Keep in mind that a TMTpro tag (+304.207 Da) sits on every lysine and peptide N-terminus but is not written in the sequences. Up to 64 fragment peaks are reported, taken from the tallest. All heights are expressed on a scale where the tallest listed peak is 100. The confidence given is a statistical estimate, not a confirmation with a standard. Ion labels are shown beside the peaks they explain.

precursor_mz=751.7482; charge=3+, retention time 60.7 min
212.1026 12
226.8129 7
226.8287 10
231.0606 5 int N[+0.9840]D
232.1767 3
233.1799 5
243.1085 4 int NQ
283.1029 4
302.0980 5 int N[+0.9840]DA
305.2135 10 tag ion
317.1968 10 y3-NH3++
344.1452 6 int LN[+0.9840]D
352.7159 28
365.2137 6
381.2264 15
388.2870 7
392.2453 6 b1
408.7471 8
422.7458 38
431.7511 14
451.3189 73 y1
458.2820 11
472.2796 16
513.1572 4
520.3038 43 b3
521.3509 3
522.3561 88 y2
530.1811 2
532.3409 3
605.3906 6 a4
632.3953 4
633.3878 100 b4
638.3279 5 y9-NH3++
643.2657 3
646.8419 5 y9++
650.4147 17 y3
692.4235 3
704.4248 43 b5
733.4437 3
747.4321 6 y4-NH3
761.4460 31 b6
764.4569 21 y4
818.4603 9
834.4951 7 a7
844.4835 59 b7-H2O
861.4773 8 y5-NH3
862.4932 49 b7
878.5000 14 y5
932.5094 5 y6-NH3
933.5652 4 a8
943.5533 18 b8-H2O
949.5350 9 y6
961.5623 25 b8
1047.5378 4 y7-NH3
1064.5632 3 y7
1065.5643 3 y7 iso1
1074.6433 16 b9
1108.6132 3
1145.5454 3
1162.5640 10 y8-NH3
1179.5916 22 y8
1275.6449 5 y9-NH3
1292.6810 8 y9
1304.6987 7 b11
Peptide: SGALAGTVLN[+0.9840]DANNQAK [90%]
Modified residues: deamidation on N10
Theoretical neutral mass: 2252.2258 Da
Precursor neutral mass: 2252.223 Da
Order taken from the database: G2-A3

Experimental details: Proteolysis was carried out with trypsin. Source instrument: Orbitrap Fusion Lumos.